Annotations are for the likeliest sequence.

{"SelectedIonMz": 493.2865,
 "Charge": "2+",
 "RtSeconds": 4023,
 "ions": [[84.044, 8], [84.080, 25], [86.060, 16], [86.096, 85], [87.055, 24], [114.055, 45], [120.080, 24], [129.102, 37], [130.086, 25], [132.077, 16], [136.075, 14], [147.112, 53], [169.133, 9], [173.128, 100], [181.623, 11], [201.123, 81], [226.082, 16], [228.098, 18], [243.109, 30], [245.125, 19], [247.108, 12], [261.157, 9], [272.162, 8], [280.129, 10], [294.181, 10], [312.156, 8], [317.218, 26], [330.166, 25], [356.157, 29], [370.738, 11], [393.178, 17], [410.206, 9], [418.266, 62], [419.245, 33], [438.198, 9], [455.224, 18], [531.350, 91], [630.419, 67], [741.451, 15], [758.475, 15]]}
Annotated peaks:
147.112	y_1 +K
317.218	y_3 +GI
418.266	y_4 +T
531.350	y_5 +I
630.419	y_6 +V
758.475	y_7 +Q
114.055	b_1 +(+42.01)-A
228.098	b_2 +N
356.157	b_3 +Q
455.224	b_4 +V
129.102	y_1-H2O
130.086	y_1-NH3
201.123	y_4-NH3++
741.451	y_7-NH3
370.738	y_7-H2O++
438.198	b_4-NH3
86.060	a_1
243.109	int(NQ)
272.162	int(ITG)
84.044	imm. Q-NH3
84.080	imm. K-NH3
86.096	imm. L/I
87.055	imm. N
ID: (+42.01)-ANQVITGIK
Estimated confidence: 0.99
Modifications: acetylation on the N-terminus | Bonds covered: 7 of 8 | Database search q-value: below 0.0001 | Stretches of unproven order: G7-I8

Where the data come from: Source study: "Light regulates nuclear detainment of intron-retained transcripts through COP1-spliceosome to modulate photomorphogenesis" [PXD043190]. Source species: Arabidopsis thaliana. Conditions of this sample: genotype: DCS2 overexpression (YFP tag); treatment: immunoprecipitation bait DCS2 (YFP tag). Protease used: trypsin. MS2 spectra: HCD, acquired on Orbitrap Fusion.